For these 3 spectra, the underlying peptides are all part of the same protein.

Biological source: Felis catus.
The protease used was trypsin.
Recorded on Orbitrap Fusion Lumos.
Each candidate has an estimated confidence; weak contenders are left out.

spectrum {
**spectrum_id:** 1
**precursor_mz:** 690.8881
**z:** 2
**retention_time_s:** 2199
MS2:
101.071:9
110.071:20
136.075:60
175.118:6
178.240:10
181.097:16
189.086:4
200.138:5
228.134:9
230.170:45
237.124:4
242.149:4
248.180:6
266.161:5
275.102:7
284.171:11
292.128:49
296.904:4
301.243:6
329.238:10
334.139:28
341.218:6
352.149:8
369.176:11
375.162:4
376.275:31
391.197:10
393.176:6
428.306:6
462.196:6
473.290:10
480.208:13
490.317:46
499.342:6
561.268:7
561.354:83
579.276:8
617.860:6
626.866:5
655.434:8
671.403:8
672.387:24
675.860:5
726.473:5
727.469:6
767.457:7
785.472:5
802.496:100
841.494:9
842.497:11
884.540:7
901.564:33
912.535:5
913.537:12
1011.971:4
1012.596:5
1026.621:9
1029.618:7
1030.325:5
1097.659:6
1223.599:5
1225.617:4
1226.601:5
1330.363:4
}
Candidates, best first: {"STYQVLQANK(tmt)": "99%"}
Peak identities: 376.275 y1, 490.317 y2, 561.354 y3, 802.496 y5, 901.564 y6, 1029.618 y7, 189.086 b2, 352.149 b3, 480.208 b4, 579.276 b5, 473.290 y2-NH3, 671.403 y4-H2O, 672.387 y4-NH3, 785.472 y5-NH3, 884.540 y6-NH3, 1012.596 y7-NH3, 334.139 b3-H2O, 462.196 b4-H2O, 561.268 b5-H2O, 200.138 internal-QV-CO, 228.134 internal-QV, 242.149 internal-LQ, 292.128 internal-YQ, 341.218 internal-QVL, 391.197 internal-YQV, 393.176 internal-TYQ, 101.071 Q immonium, 136.075 Y immonium, 230.170 tag ion

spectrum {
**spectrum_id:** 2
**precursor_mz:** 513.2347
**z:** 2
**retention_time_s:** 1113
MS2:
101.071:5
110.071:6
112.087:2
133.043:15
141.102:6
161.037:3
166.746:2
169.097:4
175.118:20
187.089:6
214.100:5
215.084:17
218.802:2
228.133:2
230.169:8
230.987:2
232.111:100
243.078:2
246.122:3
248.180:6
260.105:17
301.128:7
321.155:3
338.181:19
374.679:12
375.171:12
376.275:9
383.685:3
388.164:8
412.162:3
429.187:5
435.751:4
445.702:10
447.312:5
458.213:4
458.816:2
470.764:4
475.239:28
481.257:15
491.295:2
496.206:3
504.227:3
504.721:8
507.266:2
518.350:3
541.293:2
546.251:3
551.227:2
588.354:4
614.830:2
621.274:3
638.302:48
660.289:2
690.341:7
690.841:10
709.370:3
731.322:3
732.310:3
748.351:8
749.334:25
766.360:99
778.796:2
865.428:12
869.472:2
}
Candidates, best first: {"C(cam)VQYHYR": "99%"}
Peak identities: 175.118 y1, 338.181 y2, 475.239 y3, 638.302 y4, 766.360 y5, 383.685 y5²⁺, 865.428 y6, 260.105 b2, 388.164 b3, 551.227 b4, 321.155 y2-NH3, 458.213 y3-NH3, 621.274 y4-NH3, 749.334 y5-NH3, 375.171 y5-NH3²⁺, 133.043 a1, 232.111 a2, 504.227 precursor-H2O²⁺, 504.721 precursor-NH3²⁺, 228.133 internal-VQ, 301.128 internal-YH, 429.187 internal-QYH, 101.071 Q immonium, 110.071 H immonium, 112.087 R-NH3 immonium

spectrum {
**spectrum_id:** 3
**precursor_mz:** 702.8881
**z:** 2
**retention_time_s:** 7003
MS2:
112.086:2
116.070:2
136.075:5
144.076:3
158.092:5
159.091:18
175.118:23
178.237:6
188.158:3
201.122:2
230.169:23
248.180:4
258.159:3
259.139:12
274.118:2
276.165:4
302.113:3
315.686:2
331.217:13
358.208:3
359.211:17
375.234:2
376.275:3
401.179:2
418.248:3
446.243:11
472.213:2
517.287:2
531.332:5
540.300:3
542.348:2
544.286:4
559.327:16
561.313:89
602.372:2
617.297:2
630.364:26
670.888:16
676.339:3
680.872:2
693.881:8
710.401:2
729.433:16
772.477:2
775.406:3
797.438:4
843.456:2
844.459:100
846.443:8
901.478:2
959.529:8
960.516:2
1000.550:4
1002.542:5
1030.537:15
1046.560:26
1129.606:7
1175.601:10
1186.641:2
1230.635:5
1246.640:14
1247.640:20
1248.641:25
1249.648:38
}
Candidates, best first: {"(tmt)-ESLAVDWVTR": "99%"}
Peak identities: 175.118 y1, 276.165 y2, 375.234 y3, 561.313 y4, 676.339 y5, 775.406 y6, 846.443 y7, 959.529 y8, 1046.560 y9, 359.211 b1, 446.243 b2, 559.327 b3, 630.364 b4, 729.433 b5, 844.459 b6, 1030.537 b7, 1129.606 b8, 158.092 y1-NH3, 259.139 y2-NH3, 358.208 y3-NH3, 544.286 y4-NH3, 331.217 a1, 418.248 a2, 531.332 a3, 602.372 a4, 1002.542 a7, 693.881 precursor-H2O²⁺, 201.122 internal-SL, 274.118 internal-DW-CO, 302.113 internal-DW, 401.179 internal-VDW, 112.086 R-NH3 immonium, 159.091 W immonium, 230.169 tag ion

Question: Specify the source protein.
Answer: EGF-like domain-containing protein (LRP2, A0ABI8A380).